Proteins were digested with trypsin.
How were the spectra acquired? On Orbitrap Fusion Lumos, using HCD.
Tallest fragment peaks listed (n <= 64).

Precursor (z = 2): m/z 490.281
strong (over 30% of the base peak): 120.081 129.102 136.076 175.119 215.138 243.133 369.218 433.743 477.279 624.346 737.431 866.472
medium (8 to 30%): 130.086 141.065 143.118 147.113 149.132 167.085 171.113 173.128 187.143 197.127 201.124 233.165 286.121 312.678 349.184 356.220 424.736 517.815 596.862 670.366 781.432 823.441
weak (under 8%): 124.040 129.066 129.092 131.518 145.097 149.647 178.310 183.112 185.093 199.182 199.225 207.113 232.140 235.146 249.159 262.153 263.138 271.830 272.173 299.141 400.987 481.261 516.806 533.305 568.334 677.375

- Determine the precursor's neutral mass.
  It is 978.547 Da, since (m/z − 1.00728) × 2 gives that value.

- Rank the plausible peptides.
    IEIFKSSR (high, 99%)

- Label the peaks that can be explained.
  243.133 = b2, 624.346 = y5, 737.431 = y6, 369.218 = y6 2+, 215.138 = a2, 175.119 = y1, 120.081 = F immonium, 433.743 = y7 2+, 477.279 = y4, 866.472 = y7, 424.736 = y7-H2O 2+, 349.184 = y3, 356.220 = b3, 312.678 = y5 2+, 262.153 = y2